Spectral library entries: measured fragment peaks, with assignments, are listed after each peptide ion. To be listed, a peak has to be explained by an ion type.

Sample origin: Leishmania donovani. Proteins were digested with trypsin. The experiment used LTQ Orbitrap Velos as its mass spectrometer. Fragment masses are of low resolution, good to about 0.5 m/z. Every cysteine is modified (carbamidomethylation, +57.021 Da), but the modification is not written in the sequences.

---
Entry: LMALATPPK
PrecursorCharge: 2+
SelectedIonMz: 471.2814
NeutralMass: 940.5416
peaks:
- [697.37, 100, "y7"]
- [341.16, 36, "y3"]
- [217.08, 34, "a2"]
- [245.06, 28, "b2"]
- [513.29, 27, "y5"]
- [442.32, 26, "y4"]
- [626.43, 17, "y6"]
- [316.15, 14, "b3"]
- [601.30, 13, "b6"]
- [679.45, 12, "y7-H2O"]
- [500.32, 10, "b5"]
- [401.24, 10, "a4"]
- [583.39, 8, "b6-H2O"]
- [429.28, 7, "b4"]
- [425.26, 6, "y4-NH3"]
- [495.31, 5, "y5-H2O"]
- [323.23, 5, "y3-H2O"]
- [288.17, 5, "a3"]
- [349.20, 4, "y7^2"]
- [424.26, 4, "y4-H2O"]
- [828.47, 4, "y8"]
- [573.38, 4, "a6"]
Chance of being right: 0.99

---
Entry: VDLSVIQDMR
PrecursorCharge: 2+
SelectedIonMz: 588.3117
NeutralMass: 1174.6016
peaks:
- [662.26, 100, "y5"]
- [761.35, 46, "y6"]
- [549.21, 39, "y4"]
- [848.45, 33, "y7"]
- [496.27, 29, "b5-H2O"]
- [306.11, 21, "y2"]
- [397.15, 18, "b4-H2O"]
- [514.20, 18, "b5"]
- [421.16, 17, "y3"]
- [415.21, 16, "b4"]
- [961.48, 11, "y8"]
- [755.32, 11, "b7"]
- [215.02, 10, "b2"]
- [870.47, 10, "b8"]
- [627.33, 8, "b6"]
- [328.13, 7, "b3"]
- [486.22, 7, "a5"]
- [175.13, 6, "y1"]
- [1001.45, 6, "b9"]
- [288.19, 6, "y2-H2O"]
- [609.29, 6, "b6-H2O"]
- [481.38, 5, "y8^2"]
- [300.22, 5, "a3"]
- [381.19, 3, "y6^2"]
- [1076.59, 3, "y9"]
- [550.25, 3, "y4 isotope"]
Chance of being right: 0.99

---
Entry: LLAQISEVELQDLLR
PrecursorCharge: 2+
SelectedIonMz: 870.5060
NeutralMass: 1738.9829
peaks:
- [757.39, 100, "y6"]
- [985.52, 82, "y8"]
- [886.41, 48, "y7"]
- [1452.76, 39, "b13"]
- [1314.75, 30, "y11"]
- [288.24, 27, "y2"]
- [539.30, 21, "b5"]
- [426.28, 20, "b4"]
- [740.46, 20, "y6-NH3"]
- [1201.63, 20, "y10"]
- [1513.88, 17, "y13"]
- [601.39, 16, "y10^2"]
Chance of being right: 0.99

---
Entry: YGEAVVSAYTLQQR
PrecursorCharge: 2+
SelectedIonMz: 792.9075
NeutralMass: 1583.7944
peaks:
- [966.52, 100, "y8"]
- [1065.51, 76, "y9"]
- [808.49, 45, "y6"]
- [645.41, 38, "y5"]
- [544.34, 35, "y4"]
- [421.14, 34, "b4"]
- [520.27, 28, "b5"]
- [749.37, 27, "a8"]
- [678.38, 26, "a7"]
- [431.31, 24, "y3"]
- [711.51, 19, "y13^2"]
- [879.49, 18, "y7"]
- [619.31, 14, "b6"]
- [492.22, 13, "a5"]
- [759.44, 12, "b8-H2O"]
- [526.33, 11, "y4-H2O"]
- [591.37, 10, "a6"]
- [1235.70, 10, "y11"]
Chance of being right: 0.99

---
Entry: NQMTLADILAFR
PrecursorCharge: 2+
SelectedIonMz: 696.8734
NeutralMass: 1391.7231
peaks:
- [1019.64, 100, "y9"]
- [805.44, 90, "y7"]
- [393.21, 67, "y3"]
- [918.53, 65, "y8"]
- [734.42, 51, "y6"]
- [506.26, 50, "y4"]
- [243.10, 45, "b2"]
- [1150.59, 39, "y10"]
- [1000.47, 39, "b9"]
- [887.46, 34, "b8"]
- [374.17, 32, "b3"]
- [322.21, 30, "y2"]
- [619.43, 29, "y5"]
- [983.53, 22, "b9-NH3"]
- [1071.60, 22, "b10"]
- [475.24, 21, "b4"]
- [1218.52, 17, "b11"]
- [571.30, 17, "b5-NH3"]
- [226.00, 15, "b2-NH3"]
- [1053.48, 14, "b10-H2O"]
- [1132.64, 12, "y10-H2O"]
- [642.32, 12, "b6-NH3"]
- [1151.78, 10, "y10 isotope"]
- [346.16, 10, "a3"]
- [641.35, 9, "b6-H2O"]
- [588.40, 9, "b5"]
- [982.56, 8, "b9-H2O"]
- [570.37, 8, "b5-H2O"]
- [357.15, 8, "b3-NH3"]
- [225.12, 7, "b2-H2O"]
- [735.40, 7, "y6 isotope"]
Chance of being right: 0.99

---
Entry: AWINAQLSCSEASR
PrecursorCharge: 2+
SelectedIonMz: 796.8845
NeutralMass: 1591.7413
peaks:
- [909.49, 100, "y8"]
- [1037.54, 85, "y9"]
- [1222.56, 81, "y11"]
- [709.41, 78, "y6"]
- [1108.56, 59, "y10"]
- [549.24, 53, "y5"]
- [333.20, 24, "y3"]
- [258.11, 23, "b2"]
- [1020.47, 22, "y9-NH3"]
- [1418.69, 21, "b13"]
- [1335.63, 19, "y12"]
- [1242.64, 17, "b11-H2O"]
- [556.32, 17, "b5"]
- [1090.57, 17, "y10-H2O"]
- [262.10, 17, "y2"]
- [884.37, 15, "b8"]
Chance of being right: 0.98